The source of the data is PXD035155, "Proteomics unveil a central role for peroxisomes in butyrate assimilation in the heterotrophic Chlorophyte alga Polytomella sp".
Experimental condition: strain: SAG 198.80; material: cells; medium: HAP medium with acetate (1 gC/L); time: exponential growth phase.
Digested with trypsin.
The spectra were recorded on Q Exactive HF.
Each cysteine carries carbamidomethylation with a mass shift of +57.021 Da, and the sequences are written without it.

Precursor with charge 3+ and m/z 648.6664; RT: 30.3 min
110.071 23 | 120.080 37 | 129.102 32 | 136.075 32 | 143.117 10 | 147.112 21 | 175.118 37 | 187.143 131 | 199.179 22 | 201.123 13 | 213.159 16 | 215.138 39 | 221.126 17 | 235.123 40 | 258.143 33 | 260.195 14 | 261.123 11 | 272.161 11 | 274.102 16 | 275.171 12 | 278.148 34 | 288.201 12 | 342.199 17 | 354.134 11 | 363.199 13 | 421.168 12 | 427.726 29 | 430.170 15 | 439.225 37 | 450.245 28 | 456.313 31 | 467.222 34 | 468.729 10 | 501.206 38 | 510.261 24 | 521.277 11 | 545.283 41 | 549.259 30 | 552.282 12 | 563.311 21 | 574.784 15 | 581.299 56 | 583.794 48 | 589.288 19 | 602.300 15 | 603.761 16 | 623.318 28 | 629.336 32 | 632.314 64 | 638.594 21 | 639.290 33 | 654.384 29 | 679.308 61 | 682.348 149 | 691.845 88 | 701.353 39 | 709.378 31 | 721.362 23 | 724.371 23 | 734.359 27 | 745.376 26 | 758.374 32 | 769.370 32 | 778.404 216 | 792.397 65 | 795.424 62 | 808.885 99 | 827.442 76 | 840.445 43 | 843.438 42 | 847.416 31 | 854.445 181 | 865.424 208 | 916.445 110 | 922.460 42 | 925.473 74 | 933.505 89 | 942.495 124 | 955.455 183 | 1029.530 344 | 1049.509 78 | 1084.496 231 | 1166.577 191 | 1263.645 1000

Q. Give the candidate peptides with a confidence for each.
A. TIITDHPHSFITAFSTR, firm

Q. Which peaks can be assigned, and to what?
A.
175.118 y1 +R
363.199 y3 +ST
510.261 y4 +F
581.299 y5 +A
682.348 y6 +T
795.424 y7 +I
942.495 y8 +F
1029.530 y9 +S
1166.577 y10 +H
583.794 y10 2+
1263.645 y11 +P
632.314 y11 2+
758.374 y13 2+ +DH
808.885 y14 2+ +T
865.424 y15 2+ +I
215.138 b2 +TI
778.404 b7
925.473 y8-NH3
574.784 y10-H2O 2+
623.318 y11-H2O 2+
691.845 y12-H2O 2+
187.143 a2
467.222 int(ITDH)
110.071 imm H
120.080 imm F

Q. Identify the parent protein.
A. Uncharacterized protein (PPAR00522_LOCUS1545, A0A7S0UQ57, Polytomella parva), residues 143 to 159.

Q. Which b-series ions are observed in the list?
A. b2 and b7.

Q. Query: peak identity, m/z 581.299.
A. The annotation at m/z 581.299 is y5, which stands for the last 5 residues (AFSTR), charge 1+.